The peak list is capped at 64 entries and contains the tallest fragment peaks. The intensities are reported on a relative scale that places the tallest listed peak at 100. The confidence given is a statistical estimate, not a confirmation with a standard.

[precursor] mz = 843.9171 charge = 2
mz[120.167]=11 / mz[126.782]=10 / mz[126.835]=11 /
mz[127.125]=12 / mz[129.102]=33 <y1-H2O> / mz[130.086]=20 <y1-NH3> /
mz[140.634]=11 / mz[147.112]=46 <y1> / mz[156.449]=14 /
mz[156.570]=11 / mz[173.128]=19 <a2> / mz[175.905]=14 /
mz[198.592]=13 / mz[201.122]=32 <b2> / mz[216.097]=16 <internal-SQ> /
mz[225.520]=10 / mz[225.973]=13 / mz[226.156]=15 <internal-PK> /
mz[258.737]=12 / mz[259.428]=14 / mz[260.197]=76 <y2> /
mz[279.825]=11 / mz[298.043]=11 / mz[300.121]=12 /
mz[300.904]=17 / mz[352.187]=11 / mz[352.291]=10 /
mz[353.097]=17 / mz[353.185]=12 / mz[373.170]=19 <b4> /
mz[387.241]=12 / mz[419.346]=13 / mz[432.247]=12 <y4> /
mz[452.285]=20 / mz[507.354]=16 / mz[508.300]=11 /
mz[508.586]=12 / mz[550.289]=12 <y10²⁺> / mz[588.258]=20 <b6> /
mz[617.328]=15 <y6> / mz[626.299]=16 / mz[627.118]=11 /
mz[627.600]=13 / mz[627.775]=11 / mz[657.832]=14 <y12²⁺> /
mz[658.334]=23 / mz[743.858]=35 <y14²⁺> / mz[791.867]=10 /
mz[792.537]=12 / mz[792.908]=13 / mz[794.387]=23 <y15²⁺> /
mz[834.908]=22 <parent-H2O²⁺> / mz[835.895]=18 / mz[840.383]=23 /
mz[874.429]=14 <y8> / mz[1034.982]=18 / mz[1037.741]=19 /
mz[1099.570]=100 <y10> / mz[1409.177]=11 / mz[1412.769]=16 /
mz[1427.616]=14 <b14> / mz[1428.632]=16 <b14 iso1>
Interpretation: VTGDSQPKEQGQGDLK, 0.99
PTMs: none
Formula: C69H115N21O28
Monoisotopic mass: 1685.8220 Da
Matched intensity: 51%
Bonds covered: 9 of 15
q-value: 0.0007
Taxon: Homo sapiens
Neutral mass: 1685.820 Da

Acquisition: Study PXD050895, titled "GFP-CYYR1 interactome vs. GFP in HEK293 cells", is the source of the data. Material from Homo sapiens was analysed. The digestion used trypsin. MS instrument: Q Exactive HF-X | fragmentation: HCD.